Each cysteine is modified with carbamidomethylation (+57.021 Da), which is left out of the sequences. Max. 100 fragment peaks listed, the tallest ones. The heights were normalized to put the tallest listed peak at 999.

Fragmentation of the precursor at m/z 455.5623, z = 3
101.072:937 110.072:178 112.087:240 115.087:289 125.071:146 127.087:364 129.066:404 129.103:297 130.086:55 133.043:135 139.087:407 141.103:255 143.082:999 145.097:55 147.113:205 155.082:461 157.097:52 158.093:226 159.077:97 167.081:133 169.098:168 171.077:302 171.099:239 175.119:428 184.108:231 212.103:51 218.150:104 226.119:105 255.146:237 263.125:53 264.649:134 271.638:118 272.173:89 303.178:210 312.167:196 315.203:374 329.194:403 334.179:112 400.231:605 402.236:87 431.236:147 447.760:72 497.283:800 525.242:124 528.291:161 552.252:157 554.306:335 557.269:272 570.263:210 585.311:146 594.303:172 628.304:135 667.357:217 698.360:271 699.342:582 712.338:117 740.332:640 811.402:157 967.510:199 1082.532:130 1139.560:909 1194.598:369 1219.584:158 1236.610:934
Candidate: GAPGDRGSP(+15.99)GPAGPR, probability 90%
Modifications: oxidation on P9; Calculated monoisotopic mass: 1363.6593 Da; Error: +4.2 ppm; Share of listed intensity explained: 60%; Bonds covered: 12 of 14; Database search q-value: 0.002; Organism: Equus caballus; Neutral mass: 1363.665 Da; Order not fixed by the main ion series: G1-A2, G7-S8
Annotated peaks: a2 101.07; immonium R-NH3 112.09; int. PG-CO 127.09; b2 129.07; int. AP-CO 141.10; int. P(+15.99)G-CO 143.08; int. PG 155.08; y1-NH3 158.09; int. AP 169.10; int. P(+15.99)G 171.08; y1 175.12; b3 226.12; y2-NH3 255.15; y2 272.17; y3-NH3 312.17; y3 329.19; y7++ 334.18; y4 400.23; y5 497.28; y6 554.31; int. PGDRGS 570.26; y7 667.36; y9 811.40; y10 967.51; y11 1082.53; y12 1139.56; y13-NH3 1219.58; y13 1236.61

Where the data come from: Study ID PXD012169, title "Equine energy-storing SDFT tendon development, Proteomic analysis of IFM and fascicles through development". The sample under study is from Equus caballus. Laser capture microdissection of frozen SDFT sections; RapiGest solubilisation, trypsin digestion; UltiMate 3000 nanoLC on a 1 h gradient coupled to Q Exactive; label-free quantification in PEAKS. Recorded for this sample: material: superficial digital flexor tendon fascicles; time: 1-2 years. The protein sample was treated with trypsin for digestion. Measurements were performed with Q Exactive as the instrument.